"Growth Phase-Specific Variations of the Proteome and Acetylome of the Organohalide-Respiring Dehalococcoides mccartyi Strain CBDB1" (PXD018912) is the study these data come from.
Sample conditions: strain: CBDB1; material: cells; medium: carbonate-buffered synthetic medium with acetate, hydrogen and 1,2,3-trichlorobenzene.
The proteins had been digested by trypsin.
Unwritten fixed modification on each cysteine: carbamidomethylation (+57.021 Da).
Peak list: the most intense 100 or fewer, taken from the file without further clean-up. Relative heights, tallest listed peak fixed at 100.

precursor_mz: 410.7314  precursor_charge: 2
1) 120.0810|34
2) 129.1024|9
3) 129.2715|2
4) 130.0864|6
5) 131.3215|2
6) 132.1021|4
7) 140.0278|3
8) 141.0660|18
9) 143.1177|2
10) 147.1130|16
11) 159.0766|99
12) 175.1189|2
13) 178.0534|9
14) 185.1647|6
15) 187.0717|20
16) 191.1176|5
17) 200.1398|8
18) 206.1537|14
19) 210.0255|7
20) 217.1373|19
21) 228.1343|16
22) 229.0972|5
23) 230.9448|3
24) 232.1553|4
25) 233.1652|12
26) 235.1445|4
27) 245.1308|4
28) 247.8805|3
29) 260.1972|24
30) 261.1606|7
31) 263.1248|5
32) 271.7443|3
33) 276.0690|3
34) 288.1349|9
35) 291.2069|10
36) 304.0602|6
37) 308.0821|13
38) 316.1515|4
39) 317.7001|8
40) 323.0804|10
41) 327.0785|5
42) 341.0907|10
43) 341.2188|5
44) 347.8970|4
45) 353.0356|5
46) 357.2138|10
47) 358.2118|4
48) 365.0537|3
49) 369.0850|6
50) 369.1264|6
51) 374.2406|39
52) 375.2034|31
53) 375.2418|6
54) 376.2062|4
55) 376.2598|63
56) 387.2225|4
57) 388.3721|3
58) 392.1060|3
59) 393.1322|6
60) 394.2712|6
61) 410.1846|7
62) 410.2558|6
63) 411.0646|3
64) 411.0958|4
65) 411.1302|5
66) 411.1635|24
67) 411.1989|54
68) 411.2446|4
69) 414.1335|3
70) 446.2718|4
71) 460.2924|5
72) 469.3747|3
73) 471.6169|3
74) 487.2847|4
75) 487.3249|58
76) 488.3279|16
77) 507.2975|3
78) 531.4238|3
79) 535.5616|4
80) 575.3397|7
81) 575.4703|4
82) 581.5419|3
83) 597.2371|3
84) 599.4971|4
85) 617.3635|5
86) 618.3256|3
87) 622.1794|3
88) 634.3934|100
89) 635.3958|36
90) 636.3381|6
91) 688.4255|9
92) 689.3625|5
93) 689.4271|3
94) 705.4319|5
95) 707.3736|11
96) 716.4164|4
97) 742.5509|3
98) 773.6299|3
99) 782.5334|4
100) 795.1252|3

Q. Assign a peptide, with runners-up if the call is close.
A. DAFLNLK
Match confidence: near certain, 99%
Alternatives: none found

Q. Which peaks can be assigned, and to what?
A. 120.0810 F immonium | 129.1024 y1-H2O | 130.0864 y1-NH3 | 147.1130 y1 | 159.0766 a2 | 187.0717 b2 | 200.1398 internal-LN-CO | 228.1343 internal-LN | 233.1652 internal-FL-CO | 260.1972 y2 | 261.1606 internal-FL | 317.7001 y5++ | 341.2188 internal-LNL | 357.2138 y3-NH3 | 374.2406 y3 | 375.2034 internal-FLN | 375.2418 y3 isotope | 376.2062 internal-FLN isotope | 487.3249 y4 | 488.3279 y4 isotope | 617.3635 y5-NH3 | 634.3934 y5 | 635.3958 y5 isotope | 705.4319 y6

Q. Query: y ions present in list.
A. y1, y2, y3, y4, y5 and y6.

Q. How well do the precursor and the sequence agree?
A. m/z calculated: 410.7318. Resulting error: -1.0 ppm.

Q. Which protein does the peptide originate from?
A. Enolase (eno, Q3ZX11), residues 422 to 428.

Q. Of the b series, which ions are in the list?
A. b2.